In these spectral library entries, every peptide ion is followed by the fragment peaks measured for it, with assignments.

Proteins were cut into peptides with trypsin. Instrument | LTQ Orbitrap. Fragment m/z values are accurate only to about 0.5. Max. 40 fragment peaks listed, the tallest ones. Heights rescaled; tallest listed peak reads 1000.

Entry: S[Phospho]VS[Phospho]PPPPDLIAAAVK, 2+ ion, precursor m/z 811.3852
<pre>
'466.2' '26'
'498.0' '84' [y10 2+]
'546.4' '22' [y11 2+]
'555.4' '24' [y6-NH3]
'595.0' '1000' [y12 2+]
'596.5' '21'
'629.4' '56' [y13-H3PO4 2+]
'630.1' '30'
'678.5' '183' [y13 2+]
'684.7' '23'
'685.6' '97' [y7]
'692.5' '26'
'695.8' '21'
'717.8' '35'
'722.8' '22'
'723.9' '31'
'744.3' '329'
'747.0' '37'
'748.8' '23'
'753.4' '23'
'793.5' '25'
'796.5' '29'
'802.0' '75'
'839.3' '22' [b8-H3PO4]
'850.8' '23'
'855.3' '33'
'882.2' '48'
'926.5' '54'
'939.4' '24'
'961.5' '37'
'962.4' '52'
'975.1' '40'
'994.6' '57' [y10]
'1010.9' '90'
'1109.6' '29'
'1116.4' '32'
'1142.7' '41'
'1188.7' '51' [y12]
'1190.0' '35'
'1475.9' '25' [b14]
</pre>
Confidence in the match: high, 99%

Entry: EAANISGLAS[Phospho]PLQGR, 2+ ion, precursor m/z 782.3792
<pre>
'481.3' '243' [b5-H2O]
'499.2' '129' [b5]
'556.5' '162'
'564.4' '116'
'568.4' '289' [b6-H2O]
'570.3' '1000' [y5]
'571.6' '276'
'621.2' '117'
'625.1' '126'
'639.4' '334' [y6-H3PO4]
'671.3' '139'
'673.2' '201'
'710.5' '352' [y7-H3PO4]
'719.3' '439'
'720.3' '183'
'724.4' '378'
'725.0' '127'
'764.6' '562'
'772.6' '308'
'773.4' '199'
'808.5' '679' [y7]
'809.6' '365' [y7 13C]
'811.2' '133'
'819.7' '120'
'827.3' '315' [b9]
'837.2' '126'
'896.5' '365' [b10-H3PO4]
'910.1' '119'
'921.6' '160' [y8]
'967.6' '410' [y10-H3PO4]
'969.6' '113'
'978.6' '495' [y9]
'983.5' '203'
'985.8' '127'
'994.3' '143'
'1058.1' '126'
'1065.5' '955' [y10]
'1066.5' '133' [y10 13C]
'1105.7' '265'
'1178.7' '132' [y11]
</pre>
Confidence in the match: high, 99%